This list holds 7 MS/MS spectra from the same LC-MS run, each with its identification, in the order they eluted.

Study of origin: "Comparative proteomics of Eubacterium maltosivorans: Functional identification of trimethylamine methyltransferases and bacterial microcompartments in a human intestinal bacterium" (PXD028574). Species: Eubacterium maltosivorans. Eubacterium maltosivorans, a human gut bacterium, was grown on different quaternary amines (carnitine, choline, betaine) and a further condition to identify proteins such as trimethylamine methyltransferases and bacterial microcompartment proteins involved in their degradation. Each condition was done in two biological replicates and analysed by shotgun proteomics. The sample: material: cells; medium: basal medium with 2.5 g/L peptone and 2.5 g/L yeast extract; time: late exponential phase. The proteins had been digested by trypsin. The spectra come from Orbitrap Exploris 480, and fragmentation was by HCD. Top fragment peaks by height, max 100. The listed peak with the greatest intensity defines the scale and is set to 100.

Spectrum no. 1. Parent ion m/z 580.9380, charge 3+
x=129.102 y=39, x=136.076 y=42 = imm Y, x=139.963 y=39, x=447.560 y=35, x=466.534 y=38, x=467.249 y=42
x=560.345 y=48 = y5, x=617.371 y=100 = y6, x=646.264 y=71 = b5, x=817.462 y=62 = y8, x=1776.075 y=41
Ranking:
1) HFM[Oxidation]VDYDEAGSIGKR - highly likely
Molecular formula: C75H113N21O25S
Monoisotopic mass: 1739.7937 Da
Intensity explained: 58%

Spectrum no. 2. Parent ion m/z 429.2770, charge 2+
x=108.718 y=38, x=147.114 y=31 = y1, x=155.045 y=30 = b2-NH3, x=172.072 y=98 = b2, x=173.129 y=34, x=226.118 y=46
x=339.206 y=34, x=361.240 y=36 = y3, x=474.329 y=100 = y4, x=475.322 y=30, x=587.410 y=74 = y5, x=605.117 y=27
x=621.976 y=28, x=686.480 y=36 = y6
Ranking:
1) GNVLLTLK - almost certain
Molecular formula: C39H72N10O11
Monoisotopic mass: 856.5382 Da
Intensity explained: 63%

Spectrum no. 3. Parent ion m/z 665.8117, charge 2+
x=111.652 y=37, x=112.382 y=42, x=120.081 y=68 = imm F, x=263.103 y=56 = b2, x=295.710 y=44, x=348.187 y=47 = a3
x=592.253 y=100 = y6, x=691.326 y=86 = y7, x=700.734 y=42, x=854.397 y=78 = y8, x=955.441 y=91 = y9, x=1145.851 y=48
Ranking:
1) FDLTYVGSDGEK - highly likely
Molecular formula: C59H87N13O22
Monoisotopic mass: 1329.6089 Da
Intensity explained: 71%

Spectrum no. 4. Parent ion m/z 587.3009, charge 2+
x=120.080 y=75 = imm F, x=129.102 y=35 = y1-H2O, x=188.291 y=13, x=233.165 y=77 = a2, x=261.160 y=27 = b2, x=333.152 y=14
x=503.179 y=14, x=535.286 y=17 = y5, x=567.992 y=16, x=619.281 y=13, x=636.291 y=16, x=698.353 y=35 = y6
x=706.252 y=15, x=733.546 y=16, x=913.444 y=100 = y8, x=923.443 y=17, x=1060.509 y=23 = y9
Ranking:
1) LFSQYSLGMK - highly likely
Molecular formula: C54H84N12O15S
Monoisotopic mass: 1172.5900 Da
Intensity explained: 74%

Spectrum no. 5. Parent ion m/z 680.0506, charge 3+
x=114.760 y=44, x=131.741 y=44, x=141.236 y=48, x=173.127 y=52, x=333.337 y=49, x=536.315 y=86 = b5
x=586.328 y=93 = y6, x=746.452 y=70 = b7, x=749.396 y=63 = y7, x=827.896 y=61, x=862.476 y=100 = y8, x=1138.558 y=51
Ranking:
1) HTAIIPITETVIYPGVASR - highly likely
Molecular formula: C93H152N24O27
Monoisotopic mass: 2037.1259 Da
Intensity explained: 54%

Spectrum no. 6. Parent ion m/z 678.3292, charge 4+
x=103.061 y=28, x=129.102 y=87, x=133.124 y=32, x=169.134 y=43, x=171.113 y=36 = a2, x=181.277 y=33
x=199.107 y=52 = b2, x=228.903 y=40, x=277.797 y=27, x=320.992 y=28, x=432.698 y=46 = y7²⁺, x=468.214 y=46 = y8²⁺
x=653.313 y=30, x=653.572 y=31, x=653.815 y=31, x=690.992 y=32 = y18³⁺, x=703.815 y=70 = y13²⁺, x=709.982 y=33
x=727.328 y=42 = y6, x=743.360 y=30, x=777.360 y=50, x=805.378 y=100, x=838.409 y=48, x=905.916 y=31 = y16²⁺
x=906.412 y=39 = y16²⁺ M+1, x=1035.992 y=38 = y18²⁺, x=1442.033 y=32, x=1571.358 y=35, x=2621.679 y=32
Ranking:
1) TPVGEGVFIEKFGLEGDAHGGDWHR - highly likely
Molecular formula: C122H176N34O37
Monoisotopic mass: 2709.2936 Da
Intensity explained: 36%

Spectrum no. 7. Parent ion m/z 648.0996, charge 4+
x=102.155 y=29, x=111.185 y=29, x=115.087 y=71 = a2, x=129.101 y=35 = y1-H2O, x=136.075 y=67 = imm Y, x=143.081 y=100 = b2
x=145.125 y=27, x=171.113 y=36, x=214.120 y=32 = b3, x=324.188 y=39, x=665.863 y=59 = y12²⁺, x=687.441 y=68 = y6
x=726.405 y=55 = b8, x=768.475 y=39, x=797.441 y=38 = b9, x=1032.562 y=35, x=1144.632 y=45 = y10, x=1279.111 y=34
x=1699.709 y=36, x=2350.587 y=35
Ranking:
1) AAAAELKAALEGYSVDDQVLADKLK - highly likely
Molecular formula: C114H189N29O39
Monoisotopic mass: 2588.3697 Da
Intensity explained: 63%